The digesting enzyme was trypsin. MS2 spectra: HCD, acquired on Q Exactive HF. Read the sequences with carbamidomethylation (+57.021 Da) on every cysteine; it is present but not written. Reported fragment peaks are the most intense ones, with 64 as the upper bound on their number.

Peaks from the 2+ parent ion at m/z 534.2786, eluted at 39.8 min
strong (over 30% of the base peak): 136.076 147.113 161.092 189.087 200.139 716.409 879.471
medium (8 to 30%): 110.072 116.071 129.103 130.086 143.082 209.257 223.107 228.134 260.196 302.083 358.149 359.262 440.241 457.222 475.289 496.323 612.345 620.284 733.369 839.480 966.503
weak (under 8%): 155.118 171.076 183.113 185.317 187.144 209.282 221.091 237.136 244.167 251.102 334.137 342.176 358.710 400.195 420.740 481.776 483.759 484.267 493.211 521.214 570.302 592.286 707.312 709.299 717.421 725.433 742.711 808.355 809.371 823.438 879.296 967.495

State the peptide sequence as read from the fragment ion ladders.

The precursor sits at m/z 534.2786 with charge 2+, so the neutral mass is 1066.543 Da.

For the y series, read from the C-terminus and start from water plus a proton (19.018):
y1 147.113: +128.095 = K
y2 260.196: +113.083 = L/I
y3 359.262: +99.066 = V
y4 496.323: +137.061 = H
y6 716.409: +220.086 = a gap (could be G + Y, in either order)
y7 879.471: +163.062 = Y
y8 966.503: +87.032 = S
MH+ - last y ion: 101.05 = T

b series from the N-terminal end, starting value H+ (1.007):
b2 189.087: +188.080 = a gap (could be G + M, or S + T, in either order)
b? 709.299: +520.212 = an unread stretch
b? 808.355: +99.056 = V
Whole peptide (MH+, less water) minus the last b ion: 241.18 = a gap (could be K + L/I, in either order)

Sequence with mass gaps: TSY{220.086}HVLK. L is written for L/I.

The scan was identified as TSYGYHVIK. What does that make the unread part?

220.086 = GY (calculated 220.085)
Peptide mass: 1066.545 Da (calculated).

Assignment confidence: 0.99
Assignments: 110.072 = imm H | 129.103 = y1-H2O | 130.086 = y1-NH3 | 136.076 = imm Y | 147.113 = y1 | 161.092 = a2 | 171.076 = b2-H2O | 189.087 = b2 | 221.091 = internal-YG | 223.107 = internal-SY-CO | 237.136 = internal-HV | 251.102 = internal-SY | 260.196 = y2 | 334.137 = b3-H2O | 358.149 = internal-GYH | 358.710 = y6++ | 359.262 = y3 | 400.195 = internal-YHV | 440.241 = y7++ | 457.222 = internal-GYHV | 483.759 = y8++ | 496.323 = y4 | 521.214 = internal-YGYH | 709.299 = b6 | 716.409 = y6 | 808.355 = b7 | 879.471 = y7 | 966.503 = y8